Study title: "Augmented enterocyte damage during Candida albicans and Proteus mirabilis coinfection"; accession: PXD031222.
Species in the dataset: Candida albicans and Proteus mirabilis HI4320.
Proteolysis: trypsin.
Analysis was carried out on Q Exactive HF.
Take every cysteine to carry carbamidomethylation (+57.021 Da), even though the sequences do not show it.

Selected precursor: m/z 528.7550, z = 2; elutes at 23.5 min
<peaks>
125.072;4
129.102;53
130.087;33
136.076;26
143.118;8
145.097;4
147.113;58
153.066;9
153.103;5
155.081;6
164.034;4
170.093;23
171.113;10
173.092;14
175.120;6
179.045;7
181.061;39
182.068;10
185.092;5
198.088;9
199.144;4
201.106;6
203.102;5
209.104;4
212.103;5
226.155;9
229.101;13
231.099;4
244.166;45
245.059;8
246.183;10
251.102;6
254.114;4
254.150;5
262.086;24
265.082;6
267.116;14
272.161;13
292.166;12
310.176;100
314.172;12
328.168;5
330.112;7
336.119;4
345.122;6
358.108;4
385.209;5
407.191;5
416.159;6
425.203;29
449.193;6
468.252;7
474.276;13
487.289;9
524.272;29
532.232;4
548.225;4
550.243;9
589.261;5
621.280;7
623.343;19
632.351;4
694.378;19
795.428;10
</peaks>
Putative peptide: NM(+15.99)TAVVDYK
Probability correct: 99%
Modifications: oxidation on M2; Formula: C45H73N11O16S; Error: -0.3 ppm; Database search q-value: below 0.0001; Order not fixed by the main ion series: N1-M2
Annotation:
<peaks>
125.072;4 none
129.102;53 y1-H2O
130.087;33 y1-NH3
136.076;26 imm. Y
143.118;8 int AV-CO
145.097;4 int TA-CO
147.113;58 y1
153.066;9 none
153.103;5 none
155.081;6 int TA-H2O
164.034;4 none
170.093;23 none
171.113;10 int AV
173.092;14 int TA
175.120;6 none
179.045;7 none
181.061;39 none
182.068;10 none
185.092;5 none
198.088;9 b2-CH4SO
199.144;4 int VV
201.106;6 none
203.102;5 none
209.104;4 none
212.103;5 none
226.155;9 none
229.101;13 none
231.099;4 none
244.166;45 none
245.059;8 b2-NH3
246.183;10 none
251.102;6 none
254.114;4 none
254.150;5 int TAV-H2O
262.086;24 b2
265.082;6 none
267.116;14 none
272.161;13 int TAV
292.166;12 y2-H2O
310.176;100 y2
314.172;12 int VVD
328.168;5 none
330.112;7 none
336.119;4 none
345.122;6 b3-H2O
358.108;4 none
385.209;5 int AVVD
407.191;5 y3-H2O
416.159;6 b4-H2O
425.203;29 y3
449.193;6 none
468.252;7 none
474.276;13 none
487.289;9 none
524.272;29 y4
532.232;4 none
548.225;4 none
550.243;9 none
589.261;5 none
621.280;7 none
623.343;19 y5
632.351;4 none
694.378;19 y6
795.428;10 y7
</peaks>